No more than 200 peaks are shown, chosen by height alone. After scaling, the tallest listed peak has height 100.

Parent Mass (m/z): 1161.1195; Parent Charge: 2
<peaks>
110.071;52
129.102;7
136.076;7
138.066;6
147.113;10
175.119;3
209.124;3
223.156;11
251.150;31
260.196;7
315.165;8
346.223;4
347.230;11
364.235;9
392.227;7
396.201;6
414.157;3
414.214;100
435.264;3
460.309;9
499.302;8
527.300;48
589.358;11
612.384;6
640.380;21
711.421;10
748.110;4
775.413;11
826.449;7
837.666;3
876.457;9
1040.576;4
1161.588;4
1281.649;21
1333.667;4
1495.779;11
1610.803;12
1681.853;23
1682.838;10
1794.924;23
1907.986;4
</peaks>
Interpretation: YLHLIADTIYELTGEELSIK (secure)
Mods: none
Formula: C107H169N23O34
Error: +1.8 ppm
Explained intensity: 89%
Bond coverage: 13 of 19
From protein: Chromosomal replication initiator protein DnaA (dnaA, P05648)
Protein's organism: Bacillus subtilis
Precursor neutral mass: 2320.224 Da
Order taken from the database: Y1-H3, T8-I9, Y10-L12, G14-E15
Peak annotations: 147.113 [y1]; 260.196 [y2]; 347.230 [y3]; 460.309 [y4]; 589.358 [y5]; 775.413 [y7]; 876.457 [y8]; 1281.649 [y11]; 1495.779 [y13]; 1610.803 [y14]; 1681.853 [y15]; 1794.924 [y16]; 1907.986 [y17]; 414.214 [b3]; 527.300 [b4]; 640.380 [b5]; 711.421 [b6]; 826.449 [b7]; 1040.576 [b9]; 129.102 [y1-H2O]; 396.201 [b3-H2O]; 499.302 [a4]; 612.384 [a5]; 223.156 [internal LH-CO]; 251.150 [internal LH]; 364.235 [internal LHL]; 110.071 [imm H]; 136.076 [imm Y]

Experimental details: Organism: Bacillus subtilis subsp. subtilis str. 168. Sample details: strain: 168. Protein cleavage by trypsin. Instrument for these spectra: Q Exactive.